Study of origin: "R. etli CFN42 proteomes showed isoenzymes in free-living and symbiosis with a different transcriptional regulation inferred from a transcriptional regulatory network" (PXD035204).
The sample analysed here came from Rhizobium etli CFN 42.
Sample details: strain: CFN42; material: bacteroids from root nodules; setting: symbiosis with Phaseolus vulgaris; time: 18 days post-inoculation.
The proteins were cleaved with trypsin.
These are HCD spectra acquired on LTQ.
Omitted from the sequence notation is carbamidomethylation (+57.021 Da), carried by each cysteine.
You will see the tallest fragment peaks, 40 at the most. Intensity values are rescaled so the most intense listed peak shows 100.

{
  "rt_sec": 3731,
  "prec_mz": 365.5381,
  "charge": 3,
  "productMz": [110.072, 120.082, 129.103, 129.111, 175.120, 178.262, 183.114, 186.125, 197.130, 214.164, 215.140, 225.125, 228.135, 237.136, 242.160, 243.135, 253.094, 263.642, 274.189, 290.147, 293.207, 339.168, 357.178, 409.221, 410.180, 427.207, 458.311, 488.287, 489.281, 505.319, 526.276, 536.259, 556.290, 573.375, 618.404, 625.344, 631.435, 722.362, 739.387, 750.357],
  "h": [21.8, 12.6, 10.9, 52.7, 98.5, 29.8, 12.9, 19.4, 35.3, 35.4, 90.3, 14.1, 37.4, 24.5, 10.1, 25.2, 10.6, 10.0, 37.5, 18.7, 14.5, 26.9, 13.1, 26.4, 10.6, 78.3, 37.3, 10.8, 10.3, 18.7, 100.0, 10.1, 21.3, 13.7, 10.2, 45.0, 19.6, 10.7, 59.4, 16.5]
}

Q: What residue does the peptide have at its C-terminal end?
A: R, arginine.

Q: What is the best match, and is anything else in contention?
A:
- LELNVVHDR (99%)

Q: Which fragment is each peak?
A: [(110.072, "Imm-H"), (175.120, "y1"), (215.140, "a2"), (225.125, "b2-H2O"), (228.135, "int LN"), (237.136, "int VH"), (243.135, "b2"), (253.094, "int HD"), (263.642, "y4++"), (290.147, "y2"), (339.168, "int ELN-H2O"), (357.178, "int ELN"), (410.180, "y3-NH3"), (427.207, "y3"), (526.276, "y4"), (625.344, "y5"), (722.362, "y6-NH3"), (739.387, "y6")]